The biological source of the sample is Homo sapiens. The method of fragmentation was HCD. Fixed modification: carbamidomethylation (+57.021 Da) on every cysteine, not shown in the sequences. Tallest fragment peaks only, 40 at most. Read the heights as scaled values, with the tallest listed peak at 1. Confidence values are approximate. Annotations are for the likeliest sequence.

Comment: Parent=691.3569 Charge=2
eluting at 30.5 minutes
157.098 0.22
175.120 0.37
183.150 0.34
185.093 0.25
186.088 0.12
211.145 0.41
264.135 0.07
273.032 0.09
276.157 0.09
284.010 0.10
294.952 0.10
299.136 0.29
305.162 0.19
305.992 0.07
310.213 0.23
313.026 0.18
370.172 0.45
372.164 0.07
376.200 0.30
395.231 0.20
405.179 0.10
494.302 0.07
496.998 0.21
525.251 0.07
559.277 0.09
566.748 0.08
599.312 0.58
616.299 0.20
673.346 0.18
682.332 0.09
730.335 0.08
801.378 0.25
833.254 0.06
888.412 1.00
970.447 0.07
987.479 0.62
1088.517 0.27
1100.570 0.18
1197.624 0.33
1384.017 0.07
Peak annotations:
ion	m/z
y2	276.157
y5	559.277
y6	616.299
y7	730.335
y8	801.378
y9	888.412
y10	987.479
y11	1100.570
y12	1197.624
y12²⁺	599.312
b2	185.093
b4	395.231
b5	494.302
y10-NH3	970.447
b3-H2O	264.135
a2	157.098
PL-CO internal	183.150
AN internal	186.088
PL internal	211.145
PLV internal	310.213
Putative peptide: PSPLVSANGPGEEK, 99%
Molecular formula: C59H96N16O22
Error: +7.8 ppm
Neutral mass: 1380.699 Da
Residues whose order the peaks leave open: P1-S2, P10-E12, E13-K14